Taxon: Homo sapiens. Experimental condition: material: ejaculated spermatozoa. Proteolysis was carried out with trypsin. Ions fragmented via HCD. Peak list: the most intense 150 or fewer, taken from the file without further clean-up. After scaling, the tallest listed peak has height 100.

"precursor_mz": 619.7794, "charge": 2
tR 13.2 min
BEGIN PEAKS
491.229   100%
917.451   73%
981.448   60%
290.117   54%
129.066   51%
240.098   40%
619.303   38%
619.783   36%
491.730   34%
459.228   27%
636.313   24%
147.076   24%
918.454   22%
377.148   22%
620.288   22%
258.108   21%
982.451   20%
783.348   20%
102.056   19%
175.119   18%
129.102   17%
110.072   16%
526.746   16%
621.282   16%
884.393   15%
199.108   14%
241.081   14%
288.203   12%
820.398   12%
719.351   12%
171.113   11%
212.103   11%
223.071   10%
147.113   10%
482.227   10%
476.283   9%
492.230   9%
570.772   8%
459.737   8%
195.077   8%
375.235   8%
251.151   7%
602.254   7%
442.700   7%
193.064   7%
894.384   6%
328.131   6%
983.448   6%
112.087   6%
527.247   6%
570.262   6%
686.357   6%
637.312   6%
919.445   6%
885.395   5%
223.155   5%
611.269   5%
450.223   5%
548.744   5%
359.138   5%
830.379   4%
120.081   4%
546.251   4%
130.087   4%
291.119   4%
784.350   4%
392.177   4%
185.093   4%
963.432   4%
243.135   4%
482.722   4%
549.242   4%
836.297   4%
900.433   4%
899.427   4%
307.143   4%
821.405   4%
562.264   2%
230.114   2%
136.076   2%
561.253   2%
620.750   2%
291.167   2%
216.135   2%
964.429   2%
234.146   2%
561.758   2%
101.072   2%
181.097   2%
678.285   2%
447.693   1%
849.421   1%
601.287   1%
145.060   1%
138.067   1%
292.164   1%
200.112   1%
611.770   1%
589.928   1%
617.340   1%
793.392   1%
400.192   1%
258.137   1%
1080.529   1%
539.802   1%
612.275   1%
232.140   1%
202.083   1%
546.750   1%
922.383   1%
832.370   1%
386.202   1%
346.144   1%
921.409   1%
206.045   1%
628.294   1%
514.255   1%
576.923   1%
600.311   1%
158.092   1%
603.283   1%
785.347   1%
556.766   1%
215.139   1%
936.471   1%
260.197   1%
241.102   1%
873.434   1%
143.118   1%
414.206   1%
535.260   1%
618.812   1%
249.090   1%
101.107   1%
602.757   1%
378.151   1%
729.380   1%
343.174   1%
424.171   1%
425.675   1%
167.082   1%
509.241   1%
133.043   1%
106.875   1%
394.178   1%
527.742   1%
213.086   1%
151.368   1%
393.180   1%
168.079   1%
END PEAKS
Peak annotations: 175.119 = y1 +R, 288.203 = y2 +L, 375.235 = y3 +S, 476.283 = y4 +T, 636.313 = y5 +C(+57.02), 783.348 = y6 +M(+15.99), 392.177 = y6++, 884.393 = y7 +T, 442.700 = y7++, 981.448 = y8 +P, 491.229 = y8++, 258.108 = b2 +EQ, 158.092 = y1-NH3, 719.351 = y6-CH4SO, 820.398 = y7-CH4SO, 917.451 = y8-CH4SO, 963.432 = y8-H2O, 459.228 = y8-CH4SO++, 482.227 = y8-H2O++, 546.251 = y9-H2O++, 240.098 = b2-H2O, 241.081 = b2-NH3, 102.056 = a1, 230.114 = a2, 611.269 = p-NH3++, 619.783 = p++, 171.113 = int. PT-CO, 181.097 = int. PT-H2O, 199.108 = int. PT, 249.090 = int. TM(+15.99), 328.131 = int. PTM(+15.99)-H2O, 346.144 = int. PTM(+15.99), 101.072 = Q immonium, 112.087 = R-NH3 immonium, 133.043 = C(cam) immonium, 200.112 = int. PT isotope, 241.102 = b2-H2O isotope, 491.730 = y8++ isotope, 492.230 = y8++ 2nd isotope, 546.750 = y9-H2O++ isotope, 611.770 = p-NH3++ isotope, 612.275 = p-NH3++ 2nd isotope, 620.288 = p++ isotope, 637.312 = y5 isotope, 784.350 = y6 isotope, 785.347 = y6 2nd isotope, 821.405 = y7-CH4SO isotope, 885.395 = y7 isotope, 918.454 = y8-CH4SO isotope, 964.429 = y8-H2O isotope, 982.451 = y8 isotope, 983.448 = y8 2nd isotope
Candidate: EQPTM(+15.99)C(+57.02)TSLR
How sure: very high
Not ruled out: -
Calculated mass: 1237.5431 Da; Bond coverage: 8 of 9; Protein match: Sperm microtubule inner protein 6 (SPMIP6, Q8NCR6); Measured neutral mass: 1237.544 Da; Order not shown by the fragments: E1-Q2